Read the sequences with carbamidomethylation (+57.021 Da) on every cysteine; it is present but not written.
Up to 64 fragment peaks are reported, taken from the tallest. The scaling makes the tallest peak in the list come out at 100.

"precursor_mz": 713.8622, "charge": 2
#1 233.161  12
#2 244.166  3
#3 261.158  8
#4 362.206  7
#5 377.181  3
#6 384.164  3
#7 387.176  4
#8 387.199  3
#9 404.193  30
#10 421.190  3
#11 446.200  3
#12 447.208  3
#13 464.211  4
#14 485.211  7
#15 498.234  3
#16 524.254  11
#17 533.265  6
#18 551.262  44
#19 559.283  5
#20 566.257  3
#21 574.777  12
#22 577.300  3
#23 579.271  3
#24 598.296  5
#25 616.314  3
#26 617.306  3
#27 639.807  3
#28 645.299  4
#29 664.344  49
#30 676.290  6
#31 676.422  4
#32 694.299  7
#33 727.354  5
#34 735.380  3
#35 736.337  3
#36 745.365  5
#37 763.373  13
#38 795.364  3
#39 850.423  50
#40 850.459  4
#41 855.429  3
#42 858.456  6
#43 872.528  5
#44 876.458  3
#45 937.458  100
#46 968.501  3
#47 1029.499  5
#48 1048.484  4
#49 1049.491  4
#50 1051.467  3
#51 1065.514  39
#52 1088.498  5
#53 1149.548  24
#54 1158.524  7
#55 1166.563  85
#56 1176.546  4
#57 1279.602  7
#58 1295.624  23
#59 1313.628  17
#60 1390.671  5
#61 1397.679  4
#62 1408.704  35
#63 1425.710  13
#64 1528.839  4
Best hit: IFTQSWLFCPK - possible, 50%; IFTQSWIFCPK - possible, 50%
Mass alone cannot separate the I and L versions.
Observed mass: 1425.710 Da
Peak identities (best match): 233.161 a2 | 244.166 y2 | 261.158 b2 | 362.206 b3 | 377.181 int. FTQ | 387.199 int. SWL | 404.193 y3 | 421.190 int. LFC | 464.211 int. FTQS | 524.254 y8-18^2 | 533.265 y8^2 | 551.262 y4 | 559.283 b5-18 | 574.777 y9-18^2 | 577.300 b5 | 664.344 y5 | 735.380 a6 | 745.365 b6-18 | 763.373 b6 | 850.423 y6 | 858.456 b7-18 | 876.458 b7 | 937.458 y7 | 1048.484 y8-17 | 1049.491 y8-17 13C | 1065.514 y8 | 1166.563 y9 | 1295.624 y10-18 | 1313.628 y10

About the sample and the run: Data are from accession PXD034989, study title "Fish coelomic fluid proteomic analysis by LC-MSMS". Proteolytic enzyme: trypsin. Instrument = timsTOF Pro.